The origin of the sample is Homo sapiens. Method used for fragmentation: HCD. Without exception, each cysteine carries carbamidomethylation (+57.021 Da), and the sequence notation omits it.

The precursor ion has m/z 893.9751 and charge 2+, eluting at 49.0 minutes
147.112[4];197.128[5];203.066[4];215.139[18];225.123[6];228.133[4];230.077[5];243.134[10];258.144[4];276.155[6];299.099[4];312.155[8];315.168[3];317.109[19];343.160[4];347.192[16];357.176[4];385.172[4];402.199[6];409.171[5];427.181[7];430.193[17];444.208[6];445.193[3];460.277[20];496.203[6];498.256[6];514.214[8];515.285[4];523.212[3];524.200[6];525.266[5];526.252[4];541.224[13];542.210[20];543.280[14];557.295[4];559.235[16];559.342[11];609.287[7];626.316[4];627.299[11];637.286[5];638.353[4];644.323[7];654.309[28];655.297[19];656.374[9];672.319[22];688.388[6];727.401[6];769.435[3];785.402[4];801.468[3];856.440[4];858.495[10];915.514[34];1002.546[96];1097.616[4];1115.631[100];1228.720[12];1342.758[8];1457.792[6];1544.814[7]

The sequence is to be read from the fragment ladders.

From precursor m/z 893.9751 and charge 2+, the neutral mass comes to 1785.936 Da.

Beginning at water plus a proton (19.018), read the y ions from the C-terminus:
y1 147.112: +128.094 = K
y2 276.155: +129.043 = E
y3 347.192: +71.037 = A
y4 460.277: +113.085 = L/I
y5 559.342: +99.065 = V
y6 688.388: +129.046 = E
y7 801.468: +113.080 = L/I
y8 858.495: +57.027 = G
y9 915.514: +57.019 = G
y10 1002.546: +87.032 = S
y11 1115.631: +113.085 = L/I
y12 1228.720: +113.089 = L/I
y13 1342.758: +114.038 = N
y14 1457.792: +115.034 = D
y15 1544.814: +87.022 = S
Intact peptide (MH+) less the final y ion: 242.13 = a gap, perhaps E + L/I, or K + N

For the b series, read from the N-terminus and start from a proton (1.007):
b2 243.134: +242.127 = a gap, perhaps E + L/I, or K + N
b4 445.193: +202.059 = a gap, perhaps A + M, or D + S
b5 559.235: +114.042 = N
b6 672.319: +113.084 = L/I
b7 785.402: +113.083 = L/I

From these steps alone: [242.127]SDNLLSGGLEVLAEK. Read L as L or I.

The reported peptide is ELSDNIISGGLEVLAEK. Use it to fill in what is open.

- EL: calculated 242.127, observed 242.127
Peptide mass: 1785.936 Da (calculated).

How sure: confident
Peak labels: y1 at 147.112; y2 at 276.155; y3 at 347.192; y4 at 460.277; y5 at 559.342; y6 at 688.388; y7 at 801.468; y8 at 858.495; y9 at 915.514; y10 at 1002.546; y11 at 1115.631; y12 at 1228.720; y13 at 1342.758; y14 at 1457.792; y15 at 1544.814; b2 at 243.134; b4 at 445.193; b5 at 559.235; b6 at 672.319; b7 at 785.402; y2-H2O at 258.144; y11-H2O at 1097.616; b2-H2O at 225.123; b3-H2O at 312.155; b4-H2O at 427.181; b5-H2O at 541.224; b5-NH3 at 542.210; b6-H2O at 654.309; b6-NH3 at 655.297; a2 at 215.139; a6 at 644.323; internal SD at 203.066; internal NI at 228.133; internal DN at 230.077; internal SDN-H2O at 299.099; internal ISGG at 315.168; internal SDN at 317.109; internal DNI at 343.160; internal GGLE at 357.176; internal LSDN at 430.193